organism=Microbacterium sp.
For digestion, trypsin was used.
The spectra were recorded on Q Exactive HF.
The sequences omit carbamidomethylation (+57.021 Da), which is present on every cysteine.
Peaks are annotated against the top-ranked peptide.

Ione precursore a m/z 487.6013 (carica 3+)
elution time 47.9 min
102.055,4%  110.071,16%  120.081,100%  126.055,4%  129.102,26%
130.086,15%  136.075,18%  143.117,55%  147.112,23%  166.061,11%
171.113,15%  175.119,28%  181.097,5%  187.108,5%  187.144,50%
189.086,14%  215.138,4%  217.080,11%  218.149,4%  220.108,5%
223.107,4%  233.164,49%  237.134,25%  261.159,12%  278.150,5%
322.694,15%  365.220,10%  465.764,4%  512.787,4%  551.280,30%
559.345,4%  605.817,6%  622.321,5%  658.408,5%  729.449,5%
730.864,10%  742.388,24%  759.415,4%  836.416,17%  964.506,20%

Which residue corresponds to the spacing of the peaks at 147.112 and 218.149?
Gap: 71.037 | Match: alanine (A) | Residue mass: 71.037

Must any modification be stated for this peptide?
No reportable modification.

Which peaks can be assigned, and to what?
102.06 -> imm E; 110.07 -> imm H; 120.08 -> imm F; 129.10 -> y(1)-H2O; 130.09 -> y(1)-NH3; 143.12 -> int. VA-CO; 147.11 -> y(1); 171.11 -> int. VA; 218.15 -> y(2); 233.16 -> a(2); 237.13 -> int. VH; 261.16 -> b(2); 365.22 -> y(3); 551.28 -> y(5); 622.32 -> y(6); 836.42 -> y(8); 964.51 -> y(9)

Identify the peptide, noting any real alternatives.
FIVHKDVAGEFAK
Assignment confidence: 0.99
Not ruled out: nothing close

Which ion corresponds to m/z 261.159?
m/z 261.159 corresponds to b(2), i.e. the first 2 residues (FI), charge 1+.

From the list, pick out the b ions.
b2.

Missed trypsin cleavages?
The chain stayed uncut after K5, which makes 1.

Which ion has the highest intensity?
The ion imm F gives the peak at m/z 120.081; it corresponds to the immonium ion of phenylalanine.